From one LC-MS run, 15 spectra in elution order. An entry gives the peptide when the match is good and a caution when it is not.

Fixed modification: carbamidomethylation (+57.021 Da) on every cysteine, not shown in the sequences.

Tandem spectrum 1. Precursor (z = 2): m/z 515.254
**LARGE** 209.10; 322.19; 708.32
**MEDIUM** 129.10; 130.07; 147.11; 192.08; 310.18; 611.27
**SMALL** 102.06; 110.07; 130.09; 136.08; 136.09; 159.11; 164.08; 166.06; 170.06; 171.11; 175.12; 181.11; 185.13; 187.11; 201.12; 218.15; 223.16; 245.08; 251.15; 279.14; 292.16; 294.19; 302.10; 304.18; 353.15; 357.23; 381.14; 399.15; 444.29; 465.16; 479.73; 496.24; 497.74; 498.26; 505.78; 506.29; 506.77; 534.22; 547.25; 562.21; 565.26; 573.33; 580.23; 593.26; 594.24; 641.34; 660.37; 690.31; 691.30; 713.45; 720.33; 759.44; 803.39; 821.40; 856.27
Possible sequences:
- AHIPN(+0.98)GEYK (confidence 0.99)
Elemental formula: C46H68N12O15; Explained intensity: 77%; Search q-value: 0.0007
Annotation: y1+ 147.11; y2+ 310.18; y4+ 496.24; y5+ 611.27; y6+ 708.32; y7+ 821.40; y8++ 479.73; b2+ 209.10; b3+ 322.19; b7+ 720.33; y1-H2O+ 129.10; y1-NH3+ 130.09; y2-H2O+ 292.16; y5-H2O+ 593.26; y5-NH3+ 594.24; y6-H2O+ 690.31; y7-H2O+ 803.39; b3-H2O+ 304.18; a2+ 181.11; a3+ 294.19; internal HI-CO 223.16; internal HI 251.15; internal N(+0.98)GE 302.10; internal PN(+0.98)GE 399.15; internal N(+0.98)GEY 465.16; internal PN(+0.98)GEY 562.21; imm(E) 102.06; imm(H) 110.07; imm(Y) 136.08

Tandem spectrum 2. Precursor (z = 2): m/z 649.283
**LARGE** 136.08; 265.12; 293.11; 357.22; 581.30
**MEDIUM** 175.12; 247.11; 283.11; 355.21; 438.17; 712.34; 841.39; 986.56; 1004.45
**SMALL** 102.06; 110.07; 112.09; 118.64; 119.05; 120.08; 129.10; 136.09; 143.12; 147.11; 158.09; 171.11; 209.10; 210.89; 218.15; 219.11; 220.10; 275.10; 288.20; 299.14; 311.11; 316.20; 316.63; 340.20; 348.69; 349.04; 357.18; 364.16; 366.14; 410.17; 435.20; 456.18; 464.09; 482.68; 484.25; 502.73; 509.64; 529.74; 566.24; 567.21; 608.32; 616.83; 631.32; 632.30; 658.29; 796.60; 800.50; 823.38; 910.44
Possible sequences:
- EYYEMPEHAK selected as M+1 (confidence 0.99)
Elemental formula: C58H81N13O19S; Explained intensity: 60%; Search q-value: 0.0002
Annotation: y1+ 147.11; y2+ 218.15; y3+ 355.21; y4+ 484.25; y5+ 581.30; y6+ 712.34; y7+ 841.39; y8+ 1004.45; y8++ 502.73; b2+ 293.11; b3+ 456.18; y1-H2O+ 129.10; y7-H2O+ 823.38; b2-H2O+ 275.10; b3-H2O+ 438.17; b4-H2O+ 567.21; a1+ 102.06; a2+ 265.12; internal HA 209.10; internal PEH 364.16; internal PEHA 435.20; imm(H) 110.07; imm(Y) 136.08

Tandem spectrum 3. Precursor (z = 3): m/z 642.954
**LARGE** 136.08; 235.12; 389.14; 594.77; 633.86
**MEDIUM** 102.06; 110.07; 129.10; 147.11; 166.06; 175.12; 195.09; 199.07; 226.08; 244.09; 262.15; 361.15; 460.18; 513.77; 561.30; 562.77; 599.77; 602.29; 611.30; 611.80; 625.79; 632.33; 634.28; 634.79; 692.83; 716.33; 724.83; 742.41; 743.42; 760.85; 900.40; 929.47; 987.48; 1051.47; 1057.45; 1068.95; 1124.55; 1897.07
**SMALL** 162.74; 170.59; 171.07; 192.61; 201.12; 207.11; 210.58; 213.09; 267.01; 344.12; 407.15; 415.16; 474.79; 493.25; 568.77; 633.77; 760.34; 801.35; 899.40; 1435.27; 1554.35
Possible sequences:
- ENYAYPHGQSM(+15.99)AGLESR selected as M+1 (confidence 0.99)
Elemental formula: C81H120N24O29S; Explained intensity: 45%; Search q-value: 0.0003
Annotation: y1+ 175.12; y2+ 262.15; y5+ 561.30; y6+ 632.33; y10+ 1051.47; y11++ 594.77; y13++ 724.83; y14++ 760.34; b2+ 244.09; b3+ 407.15; y10-CH4SO+ 987.48; y11-CH4SO++ 562.77; y12-NH3++ 634.79; y13-CH4SO++ 692.83; y13-NH3++ 716.33; b2-H2O+ 226.08; b3-H2O+ 389.14; b4-H2O+ 460.18; a1+ 102.06; imm(H) 110.07; imm(Y) 136.08

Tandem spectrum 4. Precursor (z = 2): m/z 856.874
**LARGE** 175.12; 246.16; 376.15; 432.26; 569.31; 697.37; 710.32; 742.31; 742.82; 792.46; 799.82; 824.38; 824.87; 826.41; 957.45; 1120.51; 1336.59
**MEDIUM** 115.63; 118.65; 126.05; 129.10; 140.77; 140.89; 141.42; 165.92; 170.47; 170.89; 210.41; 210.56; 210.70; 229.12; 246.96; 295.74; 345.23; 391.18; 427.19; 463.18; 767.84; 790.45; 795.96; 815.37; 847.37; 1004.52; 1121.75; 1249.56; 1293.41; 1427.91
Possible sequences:
- IDM(+15.99)SEYMEQHSVAR selected as M+1 (confidence 0.99)
Elemental formula: C70H110N20O26S2; Explained intensity: 54%; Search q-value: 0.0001
Annotation: y1+ 175.12; y2+ 246.16; y3+ 345.23; y4+ 432.26; y5+ 569.31; y6+ 697.37; y7+ 826.41; y8+ 957.45; y9+ 1120.51; y10+ 1249.56; y11+ 1336.59; y12++ 742.31; y13++ 799.82; b2+ 229.12; b3+ 376.15; b4+ 463.18; y12-CH4SO++ 710.32; p-H2O++ 847.37; y12++ M+1 742.82

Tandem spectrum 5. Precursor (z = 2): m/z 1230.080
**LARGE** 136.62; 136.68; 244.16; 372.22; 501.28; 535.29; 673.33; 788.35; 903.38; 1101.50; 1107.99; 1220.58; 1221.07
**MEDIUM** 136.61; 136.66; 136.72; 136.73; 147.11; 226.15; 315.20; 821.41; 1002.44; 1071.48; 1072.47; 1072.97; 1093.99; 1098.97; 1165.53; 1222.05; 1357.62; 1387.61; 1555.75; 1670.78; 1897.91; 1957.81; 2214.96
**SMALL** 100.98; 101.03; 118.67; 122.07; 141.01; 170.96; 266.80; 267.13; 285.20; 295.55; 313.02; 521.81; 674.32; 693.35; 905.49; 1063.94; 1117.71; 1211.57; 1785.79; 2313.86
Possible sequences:
- KRTDGDDDVVGTQSYGASAYGAPK selected as M+1 (confidence 0.99)
Elemental formula: C103H160N30O40; Explained intensity: 70%; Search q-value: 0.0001
Annotation: y1+ 147.11; y2+ 244.16; y3+ 315.20; y4+ 372.22; y5+ 535.29; y7+ 693.35; y9+ 821.41; y14+ 1357.62; y16+ 1555.75; y17+ 1670.78; y18+ 1785.79; y23++ 1165.53; b2+ 285.20; b4+ 501.28; b6+ 673.33; b7+ 788.35; b8+ 903.38; b9+ 1002.44; b10+ 1101.50; b13+ 1387.61; b21++ 1072.47; b22+ 2214.96; b22++ 1107.99; y2-H2O+ 226.15; b22-H2O++ 1098.97; p-H2O++ 1220.58; p-NH3++ 1221.07; b21++ M+1 1072.97

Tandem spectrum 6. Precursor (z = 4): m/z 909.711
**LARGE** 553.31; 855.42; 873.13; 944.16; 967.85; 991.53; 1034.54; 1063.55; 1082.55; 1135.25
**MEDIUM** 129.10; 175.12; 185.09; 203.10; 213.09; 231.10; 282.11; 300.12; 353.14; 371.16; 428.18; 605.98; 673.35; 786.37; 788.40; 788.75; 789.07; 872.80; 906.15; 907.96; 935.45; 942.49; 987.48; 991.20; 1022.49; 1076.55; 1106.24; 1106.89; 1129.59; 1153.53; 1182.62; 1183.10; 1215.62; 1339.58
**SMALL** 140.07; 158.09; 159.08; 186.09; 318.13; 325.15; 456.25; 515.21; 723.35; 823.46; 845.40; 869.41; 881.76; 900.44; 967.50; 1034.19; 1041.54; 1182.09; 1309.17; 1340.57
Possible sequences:
- ETSAGSEAANVPRPPPVASPATTTGASSVSSSKPPPSR selected as M+3 (confidence 0.80)
- ETSAGSEAAN(+0.98)VPRPPPVASPATTTGASSVSSSKPPPSR selected as M+2 (confidence 0.05)
The extra dalton could be deamidation or an isotope peak.
Annotation (best match): y1+ 175.12; y4+ 456.25; y5+ 553.31; y9+ 942.49; y10+ 1041.54; y12+ 1215.62; y19++ 907.96; y25++ 1182.09; y25+++ 788.40; y27+++ 872.80; y30+++ 967.50; y31+++ 991.20; y32+++ 1034.19; b2+ 231.10; b3+ 318.13; y1-NH3+ 158.09; y23-NH3++ 1076.55; b2-H2O+ 213.09; b3-H2O+ 300.12; b4-H2O+ 371.16; b5-H2O+ 428.18; b6-H2O+ 515.21; a2+ 203.10; y27+++ M+1 873.13; y31+++ M+1 991.53

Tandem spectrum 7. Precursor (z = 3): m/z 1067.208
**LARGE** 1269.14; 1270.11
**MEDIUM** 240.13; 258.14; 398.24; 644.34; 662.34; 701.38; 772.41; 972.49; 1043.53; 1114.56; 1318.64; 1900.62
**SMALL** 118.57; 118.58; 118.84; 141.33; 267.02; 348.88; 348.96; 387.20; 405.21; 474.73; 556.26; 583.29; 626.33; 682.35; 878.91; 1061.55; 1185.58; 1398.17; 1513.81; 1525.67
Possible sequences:
- EKFASVPSGGGGGIVVASGGGGGGAAAAAEAPKAEEK selected as M+1 (confidence 0.90)
Elemental formula: C136H220N40O49; Explained intensity: 63%; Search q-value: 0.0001
Annotation: y6+ 701.38; y7+ 772.41; y9+ 972.49; y10+ 1043.53; y11+ 1114.56; y12+ 1185.58; y21++ 878.91; y31++ 1269.14; y32++ 1318.64; b2+ 258.14; b3+ 405.21; b6+ 662.34; b17+ 1513.81; b2-H2O+ 240.13; b3-H2O+ 387.20; b6-H2O+ 644.34

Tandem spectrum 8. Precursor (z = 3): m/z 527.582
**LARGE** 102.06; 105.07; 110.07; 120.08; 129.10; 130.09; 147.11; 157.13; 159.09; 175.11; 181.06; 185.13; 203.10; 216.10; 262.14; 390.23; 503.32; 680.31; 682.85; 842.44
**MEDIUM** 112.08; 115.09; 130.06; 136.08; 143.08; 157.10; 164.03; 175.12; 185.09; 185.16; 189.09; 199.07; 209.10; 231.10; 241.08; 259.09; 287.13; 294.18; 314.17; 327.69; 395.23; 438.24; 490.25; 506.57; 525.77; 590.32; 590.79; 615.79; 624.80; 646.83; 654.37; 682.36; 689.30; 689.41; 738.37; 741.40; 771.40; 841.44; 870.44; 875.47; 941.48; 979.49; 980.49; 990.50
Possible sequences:
- TTEEEDWWLKDK selected as M+1 (confidence 0.99)
Elemental formula: C71H102N16O25; Explained intensity: 37%; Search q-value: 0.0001
Annotation: y1+ 147.11; y2+ 262.14; y3+ 390.23; y4+ 503.32; y6+ 875.47; y6++ 438.24; y7+ 990.50; y9++ 624.80; b2+ 203.10; y1-H2O+ 129.10; y1-NH3+ 130.09; y9-H2O++ 615.79; y10-H2O++ 680.31; b2-H2O+ 185.09; a2+ 175.11; imm(E) 102.06; imm(W) 159.09

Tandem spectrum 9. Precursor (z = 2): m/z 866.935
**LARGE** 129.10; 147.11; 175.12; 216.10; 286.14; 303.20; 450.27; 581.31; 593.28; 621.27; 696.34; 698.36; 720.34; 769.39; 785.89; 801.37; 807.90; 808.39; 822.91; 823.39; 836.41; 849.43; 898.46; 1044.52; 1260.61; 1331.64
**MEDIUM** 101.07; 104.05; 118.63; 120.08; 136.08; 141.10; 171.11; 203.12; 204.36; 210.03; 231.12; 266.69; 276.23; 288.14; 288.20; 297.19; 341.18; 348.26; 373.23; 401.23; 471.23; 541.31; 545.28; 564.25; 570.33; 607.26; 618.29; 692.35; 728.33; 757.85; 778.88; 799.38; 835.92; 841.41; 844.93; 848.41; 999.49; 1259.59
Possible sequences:
- MVGLASQ(+0.98)FQAPNGGPTR selected as M+1 (confidence 0.85)
- none of these (confidence 0.15)
Elemental formula: C74H118N22O24S; Explained intensity: 22%
Annotation: y1+ 175.12; y7+ 698.36; y8+ 769.39; y10+ 1044.52; y12+ 1260.61; y13+ 1331.64; b2+ 231.12; b3+ 288.14; b4+ 401.23; a2+ 203.12; a4+ 373.23; imm(Q) 101.07; imm(M) 104.05; imm(F) 120.08

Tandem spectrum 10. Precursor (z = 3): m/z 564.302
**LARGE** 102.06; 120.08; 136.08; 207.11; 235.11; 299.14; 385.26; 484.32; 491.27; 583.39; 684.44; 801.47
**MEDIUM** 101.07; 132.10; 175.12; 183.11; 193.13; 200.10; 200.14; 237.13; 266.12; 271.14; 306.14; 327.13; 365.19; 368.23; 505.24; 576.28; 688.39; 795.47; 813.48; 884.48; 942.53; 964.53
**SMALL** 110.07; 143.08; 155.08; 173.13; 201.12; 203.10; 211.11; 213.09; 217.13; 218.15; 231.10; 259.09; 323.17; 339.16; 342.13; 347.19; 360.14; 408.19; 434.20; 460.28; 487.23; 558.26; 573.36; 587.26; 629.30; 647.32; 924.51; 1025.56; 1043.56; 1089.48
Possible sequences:
- SFAQAAATEETVVPLR selected as M+1 (confidence 0.99)
Elemental formula: C74H120N20O25; Explained intensity: 61%; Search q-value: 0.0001
Annotation: y1+ 175.12; y3+ 385.26; y3++ 193.13; y4+ 484.32; y5+ 583.39; y6+ 684.44; y7+ 813.48; y8+ 942.53; b2+ 235.11; b3+ 306.14; b4+ 434.20; b5+ 505.24; b6+ 576.28; b7+ 647.32; y3-NH3+ 368.23; y7-H2O+ 795.47; y8-H2O+ 924.51; y9-H2O+ 1025.56; b5-H2O+ 487.23; b6-H2O+ 558.26; b7-H2O+ 629.30; b11-H2O+ 1089.48; a2+ 207.11; internal AA 143.08; internal TV-CO 173.13; internal TV-H2O 183.11; internal AQ 200.10; internal TV 201.12; internal TE-CO 203.10; internal TE-H2O 213.09; internal TE 231.10; internal EE 259.09; internal AQA 271.14; internal TEE-H2O 342.13; internal TEE 360.14; imm(Q) 101.07; imm(E) 102.06; imm(F) 120.08

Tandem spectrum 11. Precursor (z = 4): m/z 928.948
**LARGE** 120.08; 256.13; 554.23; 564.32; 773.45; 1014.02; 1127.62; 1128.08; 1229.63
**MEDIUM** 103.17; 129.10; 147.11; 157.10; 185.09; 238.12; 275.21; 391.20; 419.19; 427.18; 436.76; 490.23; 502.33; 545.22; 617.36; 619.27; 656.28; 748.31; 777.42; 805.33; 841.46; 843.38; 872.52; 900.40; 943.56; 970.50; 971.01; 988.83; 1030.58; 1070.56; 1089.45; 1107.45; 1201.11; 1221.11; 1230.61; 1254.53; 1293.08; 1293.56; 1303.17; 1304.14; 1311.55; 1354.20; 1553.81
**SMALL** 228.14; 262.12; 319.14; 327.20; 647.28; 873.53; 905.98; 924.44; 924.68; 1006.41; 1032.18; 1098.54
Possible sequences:
- SPAYAEEGSNTFGFNLSEEKPEAEPSAVGVDQVKK selected as M+1 (confidence 0.85)
- PSAYAEEGSNTFGFNLSEEKPEAEPSAVGVDQVKK selected as M+1 (confidence 0.15)
The order of two neighbouring residues is in doubt.
Elemental formula: C162H247N41O59; Explained intensity: 82%; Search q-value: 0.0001
Annotation (best match): y1+ 147.11; y2+ 275.21; y4+ 502.33; y5+ 617.36; y7+ 773.45; y8+ 872.52; y8++ 436.76; y9+ 943.56; y10+ 1030.58; y11+ 1127.62; y11++ 564.32; y15+ 1553.81; y15++ 777.42; y16++ 841.46; y17++ 905.98; y18++ 970.50; y19++ 1014.02; y20++ 1070.56; y22++ 1201.11; y23++ 1229.63; y24++ 1303.17; y28+++ 988.83; y31+++ 1098.54; b2+ 185.09; b3+ 256.13; b4+ 419.19; b5+ 490.23; b6+ 619.27; b7+ 748.31; b8+ 805.33; b10+ 1006.41; b11+ 1107.45; b12+ 1254.53; b13+ 1311.55; b24++ 1293.08; y1-H2O+ 129.10; y23-NH3++ 1221.11; b3-H2O+ 238.12; b11-H2O+ 1089.45; a2+ 157.10; a3+ 228.14; a4+ 391.20; p-NH3++++ 924.44; internal FN 262.12; internal GFN 319.14; internal AVGV 327.20; internal PEAE 427.18; imm(F) 120.08

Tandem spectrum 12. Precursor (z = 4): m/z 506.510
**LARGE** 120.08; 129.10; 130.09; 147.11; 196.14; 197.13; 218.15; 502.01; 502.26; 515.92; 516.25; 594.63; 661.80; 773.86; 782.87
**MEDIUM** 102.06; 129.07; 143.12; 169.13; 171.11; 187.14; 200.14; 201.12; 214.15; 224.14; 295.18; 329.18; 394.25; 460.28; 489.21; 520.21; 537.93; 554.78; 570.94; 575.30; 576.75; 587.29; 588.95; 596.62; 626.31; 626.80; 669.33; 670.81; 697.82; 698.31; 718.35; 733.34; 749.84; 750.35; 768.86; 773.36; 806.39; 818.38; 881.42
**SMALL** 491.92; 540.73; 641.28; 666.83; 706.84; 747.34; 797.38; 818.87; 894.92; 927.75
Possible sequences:
- QIAVLSAFLGPNQADIEAK, carrying a calcium ion in place of two protons (+37.947 Da) at an undetermined site (confidence 0.40)
- none of these (confidence 0.60)
Annotation: y1+ 147.11; y2+ 218.15; y4+ 460.28; y10++ 540.73; y12++ 670.81; y14++ 749.84; y15++ 806.39; y1-H2O+ 129.10; y1-NH3+ 130.09; y2-H2O+ 200.14; y2-NH3+ 201.12; y3-H2O+ 329.18; y12-H2O++ 661.80; y13-NH3++ 697.82; y15-H2O++ 797.38; b2-H2O+ 224.14; b3-H2O+ 295.18; b4-H2O+ 394.25; a2+ 214.15; p-H2O++++ 502.01; p-NH3++++ 502.26; imm(E) 102.06; imm(F) 120.08

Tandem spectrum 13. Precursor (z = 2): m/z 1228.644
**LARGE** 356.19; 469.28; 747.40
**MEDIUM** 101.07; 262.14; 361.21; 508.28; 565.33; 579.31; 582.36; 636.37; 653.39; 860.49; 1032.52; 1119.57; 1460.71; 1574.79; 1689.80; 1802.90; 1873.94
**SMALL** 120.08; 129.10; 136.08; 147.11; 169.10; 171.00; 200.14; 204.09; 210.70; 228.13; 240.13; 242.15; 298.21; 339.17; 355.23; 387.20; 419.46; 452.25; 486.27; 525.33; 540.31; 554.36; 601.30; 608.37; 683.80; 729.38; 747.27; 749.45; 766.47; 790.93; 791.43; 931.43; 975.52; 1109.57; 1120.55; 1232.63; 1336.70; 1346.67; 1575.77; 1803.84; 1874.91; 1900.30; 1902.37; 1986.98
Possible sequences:
- NLQLLALDNNNLSGDIPAAFVDK selected as M+1 (confidence 0.99)
Elemental formula: C108H175N29O36; Explained intensity: 85%; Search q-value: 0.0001
Annotation: y1+ 147.11; y2+ 262.14; y3+ 361.21; y4+ 508.28; y5+ 579.31; y7+ 747.40; y8+ 860.49; y9+ 975.52; y10+ 1032.52; y11+ 1119.57; y12+ 1232.63; y13+ 1346.67; y14+ 1460.71; y15+ 1574.79; y16+ 1689.80; y17+ 1802.90; y18+ 1873.94; y19+ 1986.98; b2+ 228.13; b3+ 356.19; b4+ 469.28; b5+ 582.36; b6+ 653.39; b7+ 766.47; b12+ 1336.70; y1-H2O+ 129.10; y7-H2O+ 729.38; b3-NH3+ 339.17; b4-NH3+ 452.25; b5-NH3+ 565.33; b6-NH3+ 636.37; b7-NH3+ 749.45; a2+ 200.14; internal PA 169.10; internal PAA 240.13; internal LQ 242.15; internal LLA 298.21; internal LQL 355.23; internal PAAF 387.20; internal PAAFV 486.27; imm(Q) 101.07; imm(F) 120.08

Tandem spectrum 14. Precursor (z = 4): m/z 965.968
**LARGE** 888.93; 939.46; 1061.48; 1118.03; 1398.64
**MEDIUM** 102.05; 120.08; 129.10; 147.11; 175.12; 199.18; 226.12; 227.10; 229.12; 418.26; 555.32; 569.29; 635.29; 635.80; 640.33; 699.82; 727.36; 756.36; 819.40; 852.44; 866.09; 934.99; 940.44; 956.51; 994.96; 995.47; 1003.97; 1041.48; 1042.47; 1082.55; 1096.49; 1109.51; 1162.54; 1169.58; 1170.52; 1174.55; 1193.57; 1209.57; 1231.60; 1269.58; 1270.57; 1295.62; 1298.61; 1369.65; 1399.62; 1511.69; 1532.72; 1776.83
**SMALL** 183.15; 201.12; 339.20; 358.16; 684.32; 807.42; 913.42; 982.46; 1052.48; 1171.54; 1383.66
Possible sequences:
- GAPLTEASEGQEVELILDETPFYAESGGQIGDHGTIK selected as M+2 (confidence 0.99)
Elemental formula: C168H260N42O62; Explained intensity: 68%; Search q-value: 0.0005
Annotation: y1+ 147.11; y4+ 418.26; y5+ 555.32; y11+ 1082.55; y12+ 1169.58; y13+ 1298.61; y14+ 1369.65; y15+ 1532.72; y17+ 1776.83; y17++ 888.93; y18++ 939.46; y19++ 1003.97; y20++ 1061.48; y21++ 1118.03; y22++ 1174.55; y24++ 1295.62; b3+ 226.12; b4+ 339.20; b6+ 569.29; b7+ 640.33; b8+ 727.36; b10+ 913.42; b11+ 1041.48; b12+ 1170.52; b13+ 1269.58; b14+ 1398.64; b15+ 1511.69; y1-H2O+ 129.10; y4-NH3++ 201.12; y19-H2O++ 994.96; y19-NH3++ 995.47; y20-H2O++ 1052.48; y21-NH3++ 1109.51; internal EV 229.12; internal EVE 358.16; imm(E) 102.05; imm(F) 120.08

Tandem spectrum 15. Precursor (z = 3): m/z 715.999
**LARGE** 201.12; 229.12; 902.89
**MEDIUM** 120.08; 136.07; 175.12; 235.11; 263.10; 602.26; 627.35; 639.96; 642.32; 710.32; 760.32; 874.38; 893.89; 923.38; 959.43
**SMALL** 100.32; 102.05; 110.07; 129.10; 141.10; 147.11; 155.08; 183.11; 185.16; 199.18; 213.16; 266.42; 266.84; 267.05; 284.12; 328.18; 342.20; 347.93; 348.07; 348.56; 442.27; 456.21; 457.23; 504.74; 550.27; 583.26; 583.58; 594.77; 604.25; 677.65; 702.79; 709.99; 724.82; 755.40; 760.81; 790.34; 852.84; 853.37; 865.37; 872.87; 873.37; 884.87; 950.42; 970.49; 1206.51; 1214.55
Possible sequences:
- DLIGPAMYFGLMGDGQPIGR, carrying a potassium ion in place of a proton (+37.956 Da) at an undetermined site (confidence 0.40)
- none of these (confidence 0.60)
Annotation: y1+ 175.12; y4+ 442.27; y6+ 627.35; y13++ 724.82; y14++ 790.34; y16++ 874.38; y17++ 902.89; y17+++ 602.26; y18++ 959.43; y18+++ 639.96; y19+++ 677.65; b2+ 229.12; b3+ 342.20; y16-H2O++ 865.37; y17-H2O++ 893.89; y18-H2O++ 950.42; a2+ 201.12; p-H2O+++ 709.99; p-NH3+++ 710.32; internal GP 155.08; imm(F) 120.08; imm(Y) 136.07

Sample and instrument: Source organism: Marchantia polymorpha. Thalli with rhizoids ground, urea/DTT extraction, chloroform-methanol precipitation, trypsin digest; pooled library SCX StageTip fractionation; EASY-nLC 1200 C18 nanoLC, Q Exactive Plus, data-dependent Top15 HCD. Conditions of this sample: run type: fraction series; material: thallus with rhizoids; pooled conditions: Tak-1, Tak-2, Mpfer-1, Mpmri-1; extract: strong cation exchange fractionation; fraction: SCX fraction 7. For digestion, trypsin was used. MS instrument: Q Exactive Plus | fragmentation: HCD.